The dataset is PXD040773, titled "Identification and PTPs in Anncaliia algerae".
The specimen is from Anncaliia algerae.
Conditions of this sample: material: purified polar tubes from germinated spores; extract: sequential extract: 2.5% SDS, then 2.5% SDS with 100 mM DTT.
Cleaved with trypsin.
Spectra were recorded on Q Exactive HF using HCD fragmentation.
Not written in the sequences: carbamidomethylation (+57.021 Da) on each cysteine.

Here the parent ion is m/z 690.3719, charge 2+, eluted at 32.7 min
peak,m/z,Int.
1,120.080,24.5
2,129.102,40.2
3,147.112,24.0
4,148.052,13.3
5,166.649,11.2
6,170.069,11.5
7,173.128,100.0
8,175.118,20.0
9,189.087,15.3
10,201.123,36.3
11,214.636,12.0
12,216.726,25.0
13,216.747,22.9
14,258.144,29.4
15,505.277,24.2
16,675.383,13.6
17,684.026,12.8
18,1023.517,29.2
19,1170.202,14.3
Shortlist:
  SIGVSNFGINMLK (prob. 0.99)
Calculated mass: 1378.7279 Da; Error: +1.0 ppm; Matched intensity: 67%; Bonds covered: 6 of 12; Protein's organism: Anncaliia algerae; Precursor neutral mass: 1378.729 Da
Labelled peaks: 173.128 a2+; 129.102 y1-H2O+; 201.123 b2+; 258.144 b3+; 1023.517 y9+; 120.080 imm. F; 505.277 y4+; 147.112 y1+; 675.383 y6+